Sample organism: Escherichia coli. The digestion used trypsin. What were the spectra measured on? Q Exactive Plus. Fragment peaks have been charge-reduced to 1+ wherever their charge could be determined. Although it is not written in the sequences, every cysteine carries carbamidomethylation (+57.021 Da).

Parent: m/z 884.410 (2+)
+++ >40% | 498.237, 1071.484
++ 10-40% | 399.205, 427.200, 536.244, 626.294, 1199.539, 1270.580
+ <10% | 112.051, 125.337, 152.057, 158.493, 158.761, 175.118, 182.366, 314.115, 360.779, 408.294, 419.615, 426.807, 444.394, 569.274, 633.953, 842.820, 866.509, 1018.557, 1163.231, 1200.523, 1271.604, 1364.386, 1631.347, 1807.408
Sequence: [Gln->pyro-Glu]-QAMIAAGAPADCEPQVR - fairly confident
Modifications: cyclisation to pyroglutamate on the N-terminus | Monoisotopic mass: 1766.8080 Da | Matched intensity: 77% | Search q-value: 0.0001 | Organism: Escherichia coli | Precursor neutral mass: 1766.805 Da | Stretches of unproven order: Q1-M3, P9-V16
Peak identities: 1071.484 (y9), 498.237 (b5), 427.200 (b4), 1199.539 (y11), 626.294 (b7), 399.205 (a4), 536.244 (y9++), 1270.580 (y12), 569.274 (b6), 314.115 (b3), 175.118 (y1)